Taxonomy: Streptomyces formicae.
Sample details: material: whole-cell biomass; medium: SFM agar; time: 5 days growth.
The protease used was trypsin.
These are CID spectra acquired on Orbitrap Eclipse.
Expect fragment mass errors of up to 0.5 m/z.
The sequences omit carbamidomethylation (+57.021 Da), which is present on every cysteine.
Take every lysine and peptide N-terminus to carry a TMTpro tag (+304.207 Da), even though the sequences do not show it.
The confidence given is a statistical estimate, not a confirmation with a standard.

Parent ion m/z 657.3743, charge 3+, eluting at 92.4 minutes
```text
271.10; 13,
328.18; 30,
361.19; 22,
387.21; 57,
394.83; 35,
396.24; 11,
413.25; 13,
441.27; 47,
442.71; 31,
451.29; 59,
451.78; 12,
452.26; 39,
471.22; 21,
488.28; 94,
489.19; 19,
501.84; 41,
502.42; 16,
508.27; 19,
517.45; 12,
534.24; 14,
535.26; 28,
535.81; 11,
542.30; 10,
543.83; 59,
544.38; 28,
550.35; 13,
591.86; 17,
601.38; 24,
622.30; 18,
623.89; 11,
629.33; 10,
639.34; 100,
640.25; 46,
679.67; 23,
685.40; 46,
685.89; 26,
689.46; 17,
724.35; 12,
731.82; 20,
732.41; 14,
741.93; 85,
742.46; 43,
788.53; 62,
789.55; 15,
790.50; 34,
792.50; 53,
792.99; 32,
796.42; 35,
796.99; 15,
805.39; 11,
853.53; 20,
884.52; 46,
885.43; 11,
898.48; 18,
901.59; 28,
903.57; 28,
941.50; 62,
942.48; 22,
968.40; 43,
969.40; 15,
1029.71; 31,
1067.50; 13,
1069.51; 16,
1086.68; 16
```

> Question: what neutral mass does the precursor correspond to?
1969.101 Da = 3 × (m/z − 1.00728).

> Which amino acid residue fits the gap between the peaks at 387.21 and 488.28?
With a residue mass of 101.05, threonine (T) matches the gap of 101.07.

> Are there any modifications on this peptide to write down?
No modification to report.

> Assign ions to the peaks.
y3 387.21, y4 488.28, y5 601.38, y8 884.52, y8²⁺ 442.71, y9 941.50, y10 1069.51, y10²⁺ 535.26, y11²⁺ 591.86, b3 689.46, b4 788.53, b5 901.59, b6 1029.71, b7 1086.68, b7²⁺ 543.83, b10²⁺ 685.40, b11²⁺ 741.93, b12²⁺ 792.50, b14²⁺ 898.48, y9²⁺ or y4-NH3 471.22, y4 13C 489.19, b4 13C 789.55, y8 13C 885.43, y9 13C 942.48

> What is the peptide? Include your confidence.
VVWVLQGPDAITPDR
Estimated probability: 0.99

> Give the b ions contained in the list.
b3, b4, b5, b6, b7, b10, b11, b12 and b14.

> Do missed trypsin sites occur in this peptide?
The peptide contains none.

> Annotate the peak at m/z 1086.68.
That's b7 at m/z 1086.68, in other words the first 7 residues (VVWVLQG), charge 1+.